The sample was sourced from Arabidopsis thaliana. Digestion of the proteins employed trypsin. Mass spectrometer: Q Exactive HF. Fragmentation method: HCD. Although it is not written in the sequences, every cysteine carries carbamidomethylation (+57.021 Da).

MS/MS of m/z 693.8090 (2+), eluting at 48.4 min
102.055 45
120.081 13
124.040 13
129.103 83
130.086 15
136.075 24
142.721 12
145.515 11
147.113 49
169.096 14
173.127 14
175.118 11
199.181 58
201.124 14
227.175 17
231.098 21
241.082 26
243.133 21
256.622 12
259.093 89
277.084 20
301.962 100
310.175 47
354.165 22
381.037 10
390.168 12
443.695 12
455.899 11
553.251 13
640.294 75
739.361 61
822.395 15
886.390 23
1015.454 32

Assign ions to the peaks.
y(1) +K (147.113) | y(2) +Y (310.175) | y(4) +NE (553.251) | y(5) +S (640.294) | y(6) +V (739.361) | y(7) +M(ox) (886.390) | y(7)^2 (443.695) | y(8) +E (1015.454) | b(2) +EE (259.093) | y(1)-H2O (129.103) | y(1)-NH3 (130.086) | y(7)-CH4SO (822.395) | b(2)-H2O (241.082) | b(3)-H2O (354.165) | a(1) (102.055) | a(2) (231.098) | int. EI (243.133) | int. EM(ox) (277.084) | int. IEM(ox) (390.168) | Imm-Y (136.075)

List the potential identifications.
EEIEM(ox)VSNEYK (99%)